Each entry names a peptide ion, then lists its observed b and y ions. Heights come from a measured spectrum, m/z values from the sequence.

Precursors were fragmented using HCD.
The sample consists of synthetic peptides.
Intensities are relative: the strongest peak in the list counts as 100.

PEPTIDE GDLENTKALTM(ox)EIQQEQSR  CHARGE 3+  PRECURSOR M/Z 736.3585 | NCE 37
173.056; 4.0 <b2>
175.119; 25.0 <y1>
262.151; 17.0 <y2>
286.140; 16.0 <b3>
379.688; 3.0 <b7++>
390.210; 27.0 <y3>
415.182; 4.0 <b4>
519.252; 31.0 <y4>
522.272; 2.0 <b10++>
529.225; 2.0 <b5>
630.273; 18.0 <b6>
647.311; 56.0 <y5>
775.369; 100.0 <y6>
780.882; 2.0 <b14++>
789.401; 2.0 <y13++>
829.405; 13.0 <b8>
888.453; 33.0 <y7>
942.489; 8.0 <b9>
1017.496; 25.0 <y8>
1043.537; 4.0 <b10>
1164.531; 3.0 <y9>
1265.579; 4.0 <y10>
1319.615; 3.0 <b12>
1378.663; 2.0 <y11>
1449.700; 2.0 <y12>

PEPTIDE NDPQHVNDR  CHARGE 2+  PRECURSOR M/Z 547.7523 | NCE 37
175.119; 34.0 <y1>
230.077; 14.0 <b2>
290.146; 2.0 <y2>
320.662; 28.0 <y5++>
327.130; 7.0 <b3>
384.691; 5.0 <y6++>
404.189; 23.0 <y3>
433.217; 71.0 <y7++>
490.731; 4.0 <y8++>
503.257; 42.0 <y4>
592.247; 2.0 <b5>
640.316; 100.0 <y5>
691.316; 8.0 <b6>
768.375; 25.0 <y6>
865.427; 41.0 <y7>

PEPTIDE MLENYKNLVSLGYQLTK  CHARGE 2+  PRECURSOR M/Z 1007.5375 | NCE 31
147.113; 21.0 <y1>
245.132; 41.0 <b2>
248.160; 44.0 <y2>
361.245; 32.0 <y3>
374.174; 24.0 <b3>
488.217; 24.0 <b4>
489.303; 22.0 <y4>
618.353; 5.0 <y11++>
651.281; 34.0 <b5>
652.366; 14.0 <y5>
681.858; 5.0 <b12++>
682.401; 8.0 <y12++>
709.388; 52.0 <y6>
763.390; 3.0 <b13++>
763.932; 3.0 <y13++>
779.376; 10.0 <b6>
820.954; 10.0 <y14++>
822.472; 28.0 <y7>
827.419; 3.0 <b14++>
883.961; 3.0 <b15++>
885.475; 12.0 <y15++>
893.419; 19.0 <b7>
909.504; 100.0 <y8>
942.017; 8.0 <y16++>
1006.503; 21.0 <b8>
1008.572; 54.0 <y9>
1105.571; 25.0 <b9>
1121.656; 35.0 <y10>
1192.603; 7.0 <b10>
1235.699; 79.0 <y11>
1305.687; 10.0 <b11>
1362.709; 9.0 <b12>
1363.794; 45.0 <y12>
1525.772; 5.0 <b13>
1526.858; 16.0 <y13>
1640.901; 9.0 <y14>
1653.830; 4.0 <b14>
1769.943; 5.0 <y15>